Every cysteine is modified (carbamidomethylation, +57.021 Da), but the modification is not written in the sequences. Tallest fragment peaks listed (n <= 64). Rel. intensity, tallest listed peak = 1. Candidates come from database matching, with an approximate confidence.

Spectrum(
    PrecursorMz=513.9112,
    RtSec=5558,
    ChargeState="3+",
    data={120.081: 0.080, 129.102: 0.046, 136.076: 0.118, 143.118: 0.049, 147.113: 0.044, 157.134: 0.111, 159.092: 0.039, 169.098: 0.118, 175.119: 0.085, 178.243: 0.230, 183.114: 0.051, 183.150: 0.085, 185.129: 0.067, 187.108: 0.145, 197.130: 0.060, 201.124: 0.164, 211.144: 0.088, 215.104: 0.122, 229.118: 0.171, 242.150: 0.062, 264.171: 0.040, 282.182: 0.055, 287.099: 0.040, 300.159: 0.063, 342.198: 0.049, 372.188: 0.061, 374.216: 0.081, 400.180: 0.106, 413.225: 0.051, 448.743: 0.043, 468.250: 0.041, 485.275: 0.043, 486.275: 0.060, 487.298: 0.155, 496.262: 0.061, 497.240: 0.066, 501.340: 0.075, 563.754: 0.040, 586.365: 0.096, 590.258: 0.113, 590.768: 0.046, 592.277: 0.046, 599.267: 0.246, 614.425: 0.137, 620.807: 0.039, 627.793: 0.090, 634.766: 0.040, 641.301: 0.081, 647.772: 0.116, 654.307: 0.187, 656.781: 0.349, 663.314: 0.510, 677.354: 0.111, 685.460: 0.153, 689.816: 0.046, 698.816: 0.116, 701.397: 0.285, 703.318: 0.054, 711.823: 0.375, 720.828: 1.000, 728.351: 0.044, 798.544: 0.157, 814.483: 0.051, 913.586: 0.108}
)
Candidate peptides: no reliable match
Neutral mass: 1538.712 Da

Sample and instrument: Sample: Moorella thermoacetica ATCC 39073. The sample: strain: ATCC 39073. Digest: trypsin. Instrument = Orbitrap Fusion Lumos; fragmentation = HCD.